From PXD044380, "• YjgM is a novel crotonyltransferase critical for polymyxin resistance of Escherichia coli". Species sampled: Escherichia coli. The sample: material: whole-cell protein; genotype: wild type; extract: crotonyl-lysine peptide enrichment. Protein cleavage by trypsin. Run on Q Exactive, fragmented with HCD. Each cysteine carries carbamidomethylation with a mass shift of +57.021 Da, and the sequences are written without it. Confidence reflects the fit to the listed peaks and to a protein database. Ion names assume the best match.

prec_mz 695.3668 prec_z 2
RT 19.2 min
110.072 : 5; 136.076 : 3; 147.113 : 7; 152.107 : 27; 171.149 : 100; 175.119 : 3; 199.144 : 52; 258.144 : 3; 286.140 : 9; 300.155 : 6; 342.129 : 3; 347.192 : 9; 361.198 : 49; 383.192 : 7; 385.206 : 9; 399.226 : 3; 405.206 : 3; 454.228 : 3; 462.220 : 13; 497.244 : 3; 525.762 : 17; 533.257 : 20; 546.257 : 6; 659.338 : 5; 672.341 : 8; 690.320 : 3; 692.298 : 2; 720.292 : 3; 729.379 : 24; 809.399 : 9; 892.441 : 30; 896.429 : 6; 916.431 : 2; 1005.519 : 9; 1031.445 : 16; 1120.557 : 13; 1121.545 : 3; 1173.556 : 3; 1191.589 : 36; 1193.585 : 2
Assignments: 171.149 a2; 199.144 b2; 1191.589 y10; 892.441 y7; 729.379 y6; 533.257 y5; 1120.557 y9; 462.220 y4; 385.206 b4; 1005.519 y8; 286.140 VAD internal; 347.192 y3; 147.113 y1; 383.192 K[Crotonyl]AD internal; 300.155 ADL internal; 546.257 YK[Crotonyl]AD internal; 136.076 imm Y; 454.228 K[Crotonyl]ADA internal; 399.226 VADL internal; 258.144 y2-H2O
Likeliest peptide: VVADLYK[Crotonyl]ADAEK
Match confidence: 99%
Modifications: crotonylation on K7
Error: +0.2 ppm
From protein: Protein YdgH (ydgH, P76177)
Residues the ladder does not order: A10-E11